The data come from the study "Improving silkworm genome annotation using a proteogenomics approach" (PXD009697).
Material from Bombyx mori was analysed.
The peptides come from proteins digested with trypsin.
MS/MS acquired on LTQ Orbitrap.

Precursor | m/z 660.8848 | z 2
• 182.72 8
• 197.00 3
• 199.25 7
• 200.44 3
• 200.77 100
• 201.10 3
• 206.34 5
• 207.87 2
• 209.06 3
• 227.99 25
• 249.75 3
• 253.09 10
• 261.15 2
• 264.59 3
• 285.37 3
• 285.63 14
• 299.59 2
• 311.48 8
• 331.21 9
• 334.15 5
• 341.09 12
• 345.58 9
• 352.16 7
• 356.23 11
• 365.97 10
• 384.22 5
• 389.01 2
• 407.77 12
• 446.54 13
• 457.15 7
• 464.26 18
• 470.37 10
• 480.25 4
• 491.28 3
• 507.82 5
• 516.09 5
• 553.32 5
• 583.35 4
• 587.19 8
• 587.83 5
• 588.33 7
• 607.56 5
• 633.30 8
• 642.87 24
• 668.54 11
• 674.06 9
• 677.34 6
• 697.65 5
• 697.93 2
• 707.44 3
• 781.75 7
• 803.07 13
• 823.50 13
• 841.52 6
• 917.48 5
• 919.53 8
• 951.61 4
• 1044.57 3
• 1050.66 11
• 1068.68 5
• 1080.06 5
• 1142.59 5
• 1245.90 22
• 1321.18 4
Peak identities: 841.52: y8 | 1068.68: y10 +VK | 253.09: b2 +HD | 352.16: b3 +V | 480.25: b4 +K | 919.53: b8 | 587.83: b11^2+ +PAS | 384.22: y4-18 | 823.50: y8-18 | 1050.66: y10-18 | 583.35: y11-18^2+ | 334.15: b3-18 | 588.33: b11^2+ iso1
Leading candidate: HDVKPTLKPASK
Confidence: 90%
PTMs: none | Calculated mass: 1319.7561 Da | Order not shown by the fragments: H1-D2, P5-K8, P9-S11